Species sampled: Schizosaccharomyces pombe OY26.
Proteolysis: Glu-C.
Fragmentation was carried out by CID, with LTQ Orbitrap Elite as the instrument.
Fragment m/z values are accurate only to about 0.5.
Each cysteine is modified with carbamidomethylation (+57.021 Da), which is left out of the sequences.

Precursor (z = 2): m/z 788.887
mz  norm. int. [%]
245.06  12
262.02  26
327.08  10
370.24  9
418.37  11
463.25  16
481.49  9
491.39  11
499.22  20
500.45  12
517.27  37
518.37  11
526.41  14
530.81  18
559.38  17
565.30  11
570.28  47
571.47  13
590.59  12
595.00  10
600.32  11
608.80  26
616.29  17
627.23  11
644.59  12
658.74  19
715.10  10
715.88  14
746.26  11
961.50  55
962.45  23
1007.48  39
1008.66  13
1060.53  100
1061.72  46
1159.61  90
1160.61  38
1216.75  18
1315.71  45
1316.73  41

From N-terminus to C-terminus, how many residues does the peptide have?
Length: 15 residues.

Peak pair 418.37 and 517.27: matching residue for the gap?
Here the gap is 98.90, a match for valine (V) with its residue mass of 99.07.

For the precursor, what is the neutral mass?
A neutral mass of 1575.759 Da follows from (m/z − 1.00728) × 2.

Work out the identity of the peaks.
1060.53 [b10] | 1159.61 [b11] | 961.50 [b9] | 570.28 [b6] | 1061.72 [b10 M+1] | 1315.71 [b13] | 1316.73 [b13 M+1] | 1007.48 [y9] | 1160.61 [b11 M+1] | 517.27 [y5] | 262.02 [y2] | 608.80 [b12++] | 962.45 [b9 M+1] | 499.22 [b5] | 1216.75 [b12] | 616.29 [y6] | 1008.66 [y9 M+1] | 571.47 [b6 M+1] | 245.06 [y2-NH3] | 418.37 [y4] | 518.37 [y5 M+1]

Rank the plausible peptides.
APSKDAPMYVVGVNE (0.99)

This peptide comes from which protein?
Glyceraldehyde-3-phosphate dehydrogenase 1 (tdh1, P78958), residues 123 to 137.

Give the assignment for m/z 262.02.
The ion at m/z 262.02 is y2, corresponding to the last 2 residues (NE), charge 1+.